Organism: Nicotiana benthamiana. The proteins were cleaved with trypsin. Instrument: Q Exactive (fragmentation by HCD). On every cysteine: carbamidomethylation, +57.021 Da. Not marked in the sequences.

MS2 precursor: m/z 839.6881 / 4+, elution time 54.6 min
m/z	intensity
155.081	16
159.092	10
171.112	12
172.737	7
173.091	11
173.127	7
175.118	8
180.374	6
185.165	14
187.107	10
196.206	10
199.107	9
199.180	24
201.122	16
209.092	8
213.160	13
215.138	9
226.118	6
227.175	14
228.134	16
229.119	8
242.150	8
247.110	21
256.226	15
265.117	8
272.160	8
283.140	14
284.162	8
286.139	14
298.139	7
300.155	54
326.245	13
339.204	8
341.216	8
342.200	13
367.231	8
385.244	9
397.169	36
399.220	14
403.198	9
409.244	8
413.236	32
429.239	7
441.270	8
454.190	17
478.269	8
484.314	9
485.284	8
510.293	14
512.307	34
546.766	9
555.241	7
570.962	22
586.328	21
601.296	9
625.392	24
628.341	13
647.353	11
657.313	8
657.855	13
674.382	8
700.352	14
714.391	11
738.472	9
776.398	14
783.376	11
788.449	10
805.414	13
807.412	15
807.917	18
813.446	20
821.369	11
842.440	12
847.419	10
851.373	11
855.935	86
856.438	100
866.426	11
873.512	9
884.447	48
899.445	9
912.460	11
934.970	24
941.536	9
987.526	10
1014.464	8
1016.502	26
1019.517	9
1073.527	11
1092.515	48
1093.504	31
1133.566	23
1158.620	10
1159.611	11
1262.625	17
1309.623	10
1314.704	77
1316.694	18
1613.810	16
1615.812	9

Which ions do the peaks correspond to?
m/z 409.244: y3
m/z 510.293: y4
m/z 647.353: y5
m/z 873.512: y7
m/z 1314.704: y11
m/z 657.855: y11^2
m/z 1613.810: y14
m/z 807.412: y14^2
m/z 855.935: y15^2
m/z 570.962: y15^3
m/z 884.447: y16^2
m/z 934.970: y17^2
m/z 1016.502: y18^2
m/z 1309.623: y24^2
m/z 1019.517: y28^3
m/z 300.155: b3
m/z 413.236: b4
m/z 512.307: b5
m/z 625.392: b6
m/z 738.472: b7
m/z 847.419: y15-NH3^2
m/z 272.160: a3
m/z 385.244: a4
m/z 484.314: a5
m/z 286.139: int DGL
m/z 326.245: int LLV
m/z 342.200: int DLL
m/z 397.169: int PPSD
m/z 441.270: int DLLV
m/z 807.917: y14^2 M+1
m/z 856.438: y15^2 M+1

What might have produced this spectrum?
ADLLVLLSDVDGLYTGPPSDPQSELIHTYVK - 0.99